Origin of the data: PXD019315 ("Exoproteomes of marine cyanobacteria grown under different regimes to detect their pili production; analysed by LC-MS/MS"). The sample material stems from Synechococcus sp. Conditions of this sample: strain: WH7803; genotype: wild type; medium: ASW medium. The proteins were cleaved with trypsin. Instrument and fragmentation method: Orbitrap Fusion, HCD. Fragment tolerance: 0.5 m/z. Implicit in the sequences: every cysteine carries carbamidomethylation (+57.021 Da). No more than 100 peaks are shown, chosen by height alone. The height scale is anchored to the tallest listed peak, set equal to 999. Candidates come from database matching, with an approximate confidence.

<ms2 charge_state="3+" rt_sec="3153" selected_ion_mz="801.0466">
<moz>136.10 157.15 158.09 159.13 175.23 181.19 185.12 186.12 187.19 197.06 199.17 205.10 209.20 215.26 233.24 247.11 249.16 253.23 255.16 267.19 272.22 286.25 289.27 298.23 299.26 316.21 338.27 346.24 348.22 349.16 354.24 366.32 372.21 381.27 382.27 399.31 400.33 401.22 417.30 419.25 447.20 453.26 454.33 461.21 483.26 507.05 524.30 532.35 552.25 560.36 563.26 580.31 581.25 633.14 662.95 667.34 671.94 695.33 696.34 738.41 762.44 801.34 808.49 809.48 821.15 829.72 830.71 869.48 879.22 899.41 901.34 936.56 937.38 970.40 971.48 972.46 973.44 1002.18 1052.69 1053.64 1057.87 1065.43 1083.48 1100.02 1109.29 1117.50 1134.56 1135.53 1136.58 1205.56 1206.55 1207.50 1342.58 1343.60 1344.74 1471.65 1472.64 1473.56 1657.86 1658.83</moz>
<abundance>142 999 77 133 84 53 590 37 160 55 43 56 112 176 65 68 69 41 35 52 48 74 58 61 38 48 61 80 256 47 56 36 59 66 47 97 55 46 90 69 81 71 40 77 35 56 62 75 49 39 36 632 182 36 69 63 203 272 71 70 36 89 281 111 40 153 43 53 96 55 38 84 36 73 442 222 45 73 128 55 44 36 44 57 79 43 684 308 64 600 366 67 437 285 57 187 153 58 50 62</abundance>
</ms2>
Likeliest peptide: ALLTMDVWEHAYYLDYQNR
Posterior probability: 99%
Modified residues: none
Elemental formula: C110H157N27O32S
Share of listed intensity explained: 71%
Cleavages seen: 17 of 18
What each peak is:
- 136.10: Y immonium
- 157.15: a2 or y1-H2O
- 159.13: W immonium
- 175.23: y1
- 185.12: b2
- 209.20: y3++
- 272.22: y2-NH3
- 289.27: y2
- 298.23: b3
- 348.22: y5++
- 381.27: b4-H2O
- 399.31: b4
- 417.30: y3
- 563.26: y4-NH3
- 580.31: y4
- 581.25: y4 13C
- 671.94: y10++
- 695.33: y5
- 696.34: y5 13C
- 808.49: y6
- 809.48: y6 13C
- 829.72: y12++
- 879.22: y13++
- 936.56: y14++
- 971.48: y7
- 972.46: y7 13C
- 1002.18: y15++
- 1052.69: y16++
- 1117.50: y8-NH3
- 1134.56: y8
- 1135.53: y8 13C
- 1205.56: y9
- 1206.55: y9 13C
- 1342.58: y10
- 1343.60: y10 13C
- 1471.65: y11
- 1472.64: y11 13C
- 1657.86: y12
- 1658.83: y12 13C